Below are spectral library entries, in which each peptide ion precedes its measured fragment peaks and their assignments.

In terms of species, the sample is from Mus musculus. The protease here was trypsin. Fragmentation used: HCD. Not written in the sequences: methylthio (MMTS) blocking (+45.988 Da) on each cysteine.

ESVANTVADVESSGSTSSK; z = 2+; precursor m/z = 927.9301
```
pic 199.071 / 67 "b2-18"
pic 208.229 / 117
pic 216.097 / 45 "int. NT"
pic 217.082 / 73 "b2"
pic 270.144 / 36
pic 280.129 / 49
pic 287.134 / 46 "int. ANT"
pic 298.139 / 195 "b3-18"
pic 303.305 / 41
pic 316.150 / 122 "b3"
pic 321.177 / 36 "y3"
pic 368.193 / 43
pic 369.176 / 68 "b4-18"
pic 387.186 / 53 "b4"
pic 483.220 / 33 "b5-18"
pic 501.229 / 33 "b5"
pic 566.260 / 85
pic 567.235 / 44
pic 584.266 / 116 "b6-18"
pic 585.249 / 52 "b6-17"
pic 602.278 / 56 "b6"
pic 653.311 / 93 "y7"
pic 665.327 / 44
pic 666.310 / 44
pic 683.335 / 67 "b7-18"
pic 684.321 / 38 "b7-17"
pic 740.341 / 214 "y8"
pic 851.375 / 35 "y9-18"
pic 869.385 / 274 "y9"
pic 968.453 / 216 "y10"
pic 1083.479 / 324 "y11"
pic 1136.504 / 56 "y12-18"
pic 1154.516 / 999 "y12"
pic 1253.584 / 360 "y13"
pic 1354.634 / 246 "y14"
pic 1450.667 / 38 "y15-18"
pic 1451.652 / 63 "y15-17"
pic 1468.675 / 229 "y15"
pic 1522.685 / 38 "y16-17"
pic 1539.716 / 153 "y16"
```
Est. probability: 99%

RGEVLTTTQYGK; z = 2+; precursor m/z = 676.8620
```
pic 147.113 / 231 "y1"
pic 148.470 / 46
pic 148.478 / 125
pic 148.486 / 180
pic 148.495 / 222
pic 148.503 / 128
pic 158.963 / 43
pic 175.119 / 85
pic 178.223 / 111
pic 186.123 / 101 "y2-18"
pic 204.134 / 401 "y2"
pic 227.102 / 112
pic 230.113 / 128 "int. TQ"
pic 260.197 / 201
pic 355.198 / 44
pic 367.197 / 419 "y3"
pic 373.208 / 999
pic 411.726 / 160
pic 418.156 / 361
pic 455.741 / 90
pic 503.247 / 93
pic 555.326 / 127 "b5"
pic 632.839 / 112
pic 654.851 / 265
pic 656.373 / 131 "b6"
pic 659.336 / 158
pic 667.859 / 169 "p-18(2+)"
pic 668.349 / 371 "p-17(2+)"
pic 674.344 / 73
pic 757.421 / 116 "b7"
pic 798.403 / 81 "y7"
pic 830.473 / 97 "a8"
pic 858.469 / 164 "b8"
pic 910.471 / 167
pic 958.532 / 101 "a9"
pic 986.526 / 722 "b9"
pic 1121.590 / 203 "y10-18"
pic 1149.589 / 325 "b10"
pic 1206.609 / 175 "b11"
pic 1224.626 / 97
```
Est. probability: 99%